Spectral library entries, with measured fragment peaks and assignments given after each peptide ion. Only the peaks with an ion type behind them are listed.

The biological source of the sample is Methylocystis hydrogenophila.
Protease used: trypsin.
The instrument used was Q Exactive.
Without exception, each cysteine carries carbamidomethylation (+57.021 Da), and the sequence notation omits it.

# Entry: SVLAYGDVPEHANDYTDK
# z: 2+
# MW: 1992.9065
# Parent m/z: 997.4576
ProductMz|rel_int|Annotation
147.113|0.065|y1
159.113|0.223|a2
187.108|0.372|b2
262.140|0.090|y2
300.192|0.578|b3
336.120|0.080|internal YGD
353.218|0.089|b4-H2O
363.187|0.094|y3
371.229|0.384|b4
526.251|0.108|y4
595.259|0.122|y10++
644.793|0.067|y11++
664.266|0.072|internal PEHAND
706.337|0.116|b7
730.817|0.070|y13++
755.318|0.093|y6
812.348|0.141|y14++
826.356|0.108|y7
847.869|0.118|y15++
904.409|0.124|y16++
963.418|0.156|y8
1171.504|0.073|y10-H2O
1189.512|1.000|y10
1288.580|0.189|y11
1403.605|0.087|y12
1460.630|0.404|y13
1623.697|0.254|y14
1694.732|0.128|y15
$$$$
Est. probability: 99%

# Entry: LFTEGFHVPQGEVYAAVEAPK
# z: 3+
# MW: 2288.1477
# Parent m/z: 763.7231
ProductMz|rel_int|Annotation
226.119|0.097|internal PQ
226.154|0.081|y2-H2O
233.165|1.000|a2
237.135|0.079|internal HV
244.166|0.478|y2
261.160|0.380|b2
315.202|0.239|y3
342.157|0.151|internal GFH
362.208|0.075|b3
412.183|0.113|internal PQGE
441.225|0.118|internal GFHV
444.245|0.155|y4
543.315|0.136|y5
614.351|0.376|y6
643.319|0.154|y18+++
662.821|0.085|b12-H2O++
671.828|0.086|b12++
679.851|0.184|y13++
685.388|0.498|y7
832.398|0.148|b7
848.451|0.688|y8
913.459|0.106|b8-H2O
931.467|0.271|b8
947.519|0.220|y9
1015.006|0.331|y19++
1088.541|0.082|y20++
1133.584|0.193|y11
1342.644|0.145|b12
1358.696|0.880|y13
1441.709|0.074|b13
1457.762|0.079|y14
$$$$
Est. probability: 99%